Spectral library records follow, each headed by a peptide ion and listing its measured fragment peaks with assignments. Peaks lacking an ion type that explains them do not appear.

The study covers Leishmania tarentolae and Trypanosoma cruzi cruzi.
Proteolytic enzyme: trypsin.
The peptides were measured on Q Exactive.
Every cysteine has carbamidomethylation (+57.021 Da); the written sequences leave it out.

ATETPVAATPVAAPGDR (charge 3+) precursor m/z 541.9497
[145.097, 29] <a2>
[155.082, 26] <b2-H2O>
[169.134, 81] <PV-CO internal>
[171.113, 8] <VA internal>
[173.092, 29] <b2>
[175.119, 38] <y1>
[197.129, 50] <PV internal>
[199.108, 5] <TP internal>
[203.103, 6] <TE-CO internal>
[213.087, 11] <TE-H2O internal>
[222.614, 5] <y4(2+)>
[226.119, 5] <APG internal>
[231.098, 11] <TE internal>
[244.130, 5] <AAT internal>
[268.166, 43] <PVA internal>
[270.109, 5] <PGD internal>
[284.125, 15] <b3-H2O>
[298.176, 6] <TPV internal>
[302.134, 5] <b3>
[332.146, 5] <TET internal>
[339.202, 23] <PVAA internal>
[347.169, 6] <y3>
[369.214, 7] <TPVA internal>
[385.171, 6] <b4-H2O>
[391.712, 6] <y8(2+)>
[403.182, 10] <b4>
[427.194, 17] <y4-NH3>
[440.251, 13] <PVAAT internal>
[444.221, 69] <y4>
[515.258, 32] <y5>
[581.292, 5] <b6-H2O>
[586.295, 100] <y6>
[599.304, 6] <b6>
[652.332, 11] <b7-H2O>
[670.342, 11] <b7>
[685.364, 28] <y7>
[723.367, 8] <b8-H2O>
[741.378, 7] <b8>
[782.417, 90] <y8>
[824.415, 11] <b9-H2O>
[842.424, 5] <b9>
[883.465, 9] <y9>
[954.501, 8] <y10>
[1025.538, 9] <y11>
Confidence: 99%

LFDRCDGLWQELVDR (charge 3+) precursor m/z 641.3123
[158.093, 2] <y1-NH3>
[159.092, 100] <immonium W>
[175.119, 39] <y1>
[230.114, 2] <QE-CO internal>
[233.165, 10] <a2>
[240.099, 2] <QE-H2O internal>
[243.134, 2] <EL internal>
[258.108, 4] <QE internal>
[261.160, 2] <b2>
[273.119, 5] <y2-NH3>
[287.151, 2] <WQ-CO internal>
[290.146, 11] <y2>
[315.145, 8] <WQ internal>
[372.191, 3] <y3-NH3>
[389.215, 21] <y3>
[444.188, 2] <WQE internal>
[502.299, 32] <y4>
[532.287, 2] <b4>
[547.195, 2] <DRCD internal>
[582.268, 3] <b9(2+)>
[613.331, 6] <y5-H2O>
[631.342, 49] <y5>
[741.390, 6] <y6-H2O>
[742.376, 25] <y6-NH3>
[759.400, 43] <y6>
[807.349, 9] <b6>
[831.392, 3] <y13(2+)>
[836.377, 2] <a7>
[864.367, 25] <b7>
[904.925, 2] <y14(2+)>
[945.480, 18] <y7>
[949.457, 25] <a8>
[977.452, 53] <b8>
[1135.541, 6] <a9>
[1163.533, 10] <b9>
[1420.638, 2] <b11>
Confidence: 99%